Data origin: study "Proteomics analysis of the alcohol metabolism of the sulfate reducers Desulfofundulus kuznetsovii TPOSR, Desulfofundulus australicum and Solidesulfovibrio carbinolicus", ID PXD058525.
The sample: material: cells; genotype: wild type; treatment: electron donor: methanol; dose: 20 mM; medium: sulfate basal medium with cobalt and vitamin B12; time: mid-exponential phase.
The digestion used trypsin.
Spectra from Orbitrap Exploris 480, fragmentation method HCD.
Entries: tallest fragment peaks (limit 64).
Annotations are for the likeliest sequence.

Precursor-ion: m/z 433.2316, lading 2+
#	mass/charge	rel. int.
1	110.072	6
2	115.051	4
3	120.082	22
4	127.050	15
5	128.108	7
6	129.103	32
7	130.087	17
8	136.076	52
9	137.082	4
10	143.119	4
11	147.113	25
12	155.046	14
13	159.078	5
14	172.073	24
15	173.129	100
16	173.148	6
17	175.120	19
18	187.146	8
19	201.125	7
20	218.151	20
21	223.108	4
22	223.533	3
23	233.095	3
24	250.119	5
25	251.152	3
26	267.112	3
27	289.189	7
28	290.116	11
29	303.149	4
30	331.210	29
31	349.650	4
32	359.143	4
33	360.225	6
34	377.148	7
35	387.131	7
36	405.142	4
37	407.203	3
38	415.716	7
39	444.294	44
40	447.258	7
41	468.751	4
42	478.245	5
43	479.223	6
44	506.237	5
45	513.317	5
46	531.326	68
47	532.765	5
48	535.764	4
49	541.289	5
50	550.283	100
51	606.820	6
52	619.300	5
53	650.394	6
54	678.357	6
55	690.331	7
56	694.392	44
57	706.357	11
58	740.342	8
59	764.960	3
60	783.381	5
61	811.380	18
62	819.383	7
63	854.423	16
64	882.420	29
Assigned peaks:
175.120 → y1
331.210 → y3
444.294 → y4
531.326 → y5
694.392 → y6
172.073 → b2
513.317 → y5-H2O
155.046 → b2-NH3
405.142 → b4-NH3
136.076 → immonium Y
Top candidate: GNYSLGVR
ID confidence: high, 99%
PTMs: none
Formula: C37H60N12O12
Share of listed intensity explained: 32%
Bonds covered: 5 of 7
Source protein: Large ribosomal subunit protein uL5 (rplE, A0A1M6G908)
Neutral mass: 864.449 Da
Residues the ladder does not order: G1-N2, G6-V7
Likely co-fragmented peptide: SIYRGEFSAAAK [z=3] - y1 147.113, b2 201.125, y2 218.151, y3 289.189, y4 360.225, y5 447.258, b6 706.357